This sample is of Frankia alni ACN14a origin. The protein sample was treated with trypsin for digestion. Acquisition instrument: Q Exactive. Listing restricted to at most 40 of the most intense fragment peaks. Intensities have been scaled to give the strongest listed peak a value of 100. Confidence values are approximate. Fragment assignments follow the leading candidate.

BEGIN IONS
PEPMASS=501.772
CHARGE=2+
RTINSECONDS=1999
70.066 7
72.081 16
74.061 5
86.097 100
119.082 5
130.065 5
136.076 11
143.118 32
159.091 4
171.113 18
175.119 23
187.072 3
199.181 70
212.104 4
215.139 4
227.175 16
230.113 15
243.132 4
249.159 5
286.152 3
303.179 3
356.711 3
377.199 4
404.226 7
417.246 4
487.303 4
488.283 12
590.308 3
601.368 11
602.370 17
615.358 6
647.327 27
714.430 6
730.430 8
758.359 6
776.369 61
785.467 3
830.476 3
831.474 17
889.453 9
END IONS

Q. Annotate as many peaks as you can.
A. 175.119: y1 | 303.179: y2 | 404.226: y3 | 590.308: y4 | 647.327: y5 | 776.369: y6 | 889.453: y7 | 227.175: b2 | 286.152: y2-NH3 | 758.359: y6-H2O | 199.181: a2 | 187.072: internal-EG | 212.104: internal-TQ-H2O | 215.139: internal-IE-CO | 230.113: internal-TQ | 243.132: internal-IE | 74.061: imm T | 86.097: imm L/I | 159.091: imm W

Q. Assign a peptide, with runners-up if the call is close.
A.
* IIEGWTQR - 99%
Probably co-isolated: AVTQLALER/2 at m/z 500.79, with 171.113: b2 | 417.246: y3 | 488.283: y4 | 601.368: y5 | 830.476: y7